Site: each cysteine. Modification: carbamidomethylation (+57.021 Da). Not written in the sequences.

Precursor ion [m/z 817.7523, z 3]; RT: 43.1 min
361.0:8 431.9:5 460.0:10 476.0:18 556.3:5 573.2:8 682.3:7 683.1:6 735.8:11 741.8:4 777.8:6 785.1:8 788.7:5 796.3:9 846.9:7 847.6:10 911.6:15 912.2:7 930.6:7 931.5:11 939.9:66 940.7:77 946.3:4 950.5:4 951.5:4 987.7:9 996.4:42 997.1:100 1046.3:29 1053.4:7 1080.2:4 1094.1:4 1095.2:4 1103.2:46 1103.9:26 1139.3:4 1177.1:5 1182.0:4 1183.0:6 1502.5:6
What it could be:
#1 VFNVLGETIDLKGDMPEDFRR - 99%
Theoretical neutral mass: 2450.2264 Da | Precursor error: +3.5 ppm | Share of listed intensity explained: 48% | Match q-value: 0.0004 | Source protein: ATP synthase subunit beta (atpD, A0A2T5IN88) | Residues: 97-117 | Protein's organism: Trichococcus patagoniensis | Precursor neutral mass: 2450.235 Da | Order not shown by the fragments: V1-F2, I9-D10, L11-D14, M15-R20
Peaks accounted for:
  939.9 y(16)++
  1103.2 y(19)++
  996.4 y(17)++
  1046.3 y(18)++
  476.0 y(7)++
  911.6 y(15)++
  735.8 y(19)+++
  460.0 b(4)+
  987.7 b(18)++ or y(17)-H2O++
  796.3 y(13)++
  361.0 b(3)+
  573.2 b(5)+
  846.9 y(14)++
  682.3 y(11)++
  950.5 y(7)+
  1139.3 b(20)++
  1094.1 y(19)-H2O++

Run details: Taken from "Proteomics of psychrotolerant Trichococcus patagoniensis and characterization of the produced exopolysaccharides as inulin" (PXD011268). Sample source (organism): Trichococcus patagoniensis. Sample conditions: strain: DSM 18806T; material: cells; treatment: growth at 0 °C; extract: French press lysate, in-gel tryptic digest; fraction: gel slice b. Proteolysis was carried out with trypsin. Note that the data were acquired on LTQ Orbitrap with CID fragmentation. Fragment m/z values are accurate only to about 0.5.